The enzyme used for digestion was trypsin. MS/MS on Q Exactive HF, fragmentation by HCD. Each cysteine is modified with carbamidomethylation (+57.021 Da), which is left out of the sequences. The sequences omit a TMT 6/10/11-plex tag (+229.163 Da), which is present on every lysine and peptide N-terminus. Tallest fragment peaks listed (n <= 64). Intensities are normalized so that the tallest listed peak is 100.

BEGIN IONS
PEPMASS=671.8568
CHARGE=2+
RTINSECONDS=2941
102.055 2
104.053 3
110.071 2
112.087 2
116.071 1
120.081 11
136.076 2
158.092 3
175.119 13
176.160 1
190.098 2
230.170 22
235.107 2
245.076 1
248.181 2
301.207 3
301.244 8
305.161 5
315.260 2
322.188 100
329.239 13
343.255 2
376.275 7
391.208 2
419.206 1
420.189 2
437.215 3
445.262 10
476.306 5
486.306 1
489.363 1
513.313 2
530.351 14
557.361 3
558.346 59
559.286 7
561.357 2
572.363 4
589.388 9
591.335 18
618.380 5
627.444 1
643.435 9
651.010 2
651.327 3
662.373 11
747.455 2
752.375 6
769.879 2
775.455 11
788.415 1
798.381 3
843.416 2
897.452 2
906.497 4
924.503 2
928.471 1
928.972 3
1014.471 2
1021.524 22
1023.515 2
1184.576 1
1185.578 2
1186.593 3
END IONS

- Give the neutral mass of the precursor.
  Evaluating 2 × (m/z − 1.00728) gives 1341.699 Da.

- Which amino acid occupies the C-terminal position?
  Residue: arginine (R).

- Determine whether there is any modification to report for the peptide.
  Yes. Modification list: deamidation on N7.

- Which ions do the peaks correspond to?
  M immonium 104.053 | R-NH3 immonium 112.087 | F immonium 120.081 | y1-NH3+ 158.092 | y1+ 175.119 | whole tag 230.170 | a1+ 301.244 | y2-NH3+ 305.161 | y2+ 322.188 | b1+ 329.239 | y3-H2O+ 419.206 | y3-NH3+ 420.189 | y3+ 437.215 | b2+ 476.306 | b3+ 591.335 | b4+ 662.373 | y6+ 752.375 | b5+ 775.455 | b6+ 906.497 | y8+ 1014.471 | b7+ 1021.524

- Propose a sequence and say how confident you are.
  VFDAIMN[+0.9840]FR (prob. 0.99)

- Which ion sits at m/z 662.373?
  mz=662.373; ion=b4+; description=the first 4 residues (VFDA), charge 1+

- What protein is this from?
  Elongation factor 2 (Eef2, P05197), residues 300 to 308.

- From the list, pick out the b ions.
  b1, b2, b3, b4, b5, b6 and b7.

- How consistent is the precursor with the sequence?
  The computed m/z is 671.8550; the error is therefore +2.7 ppm.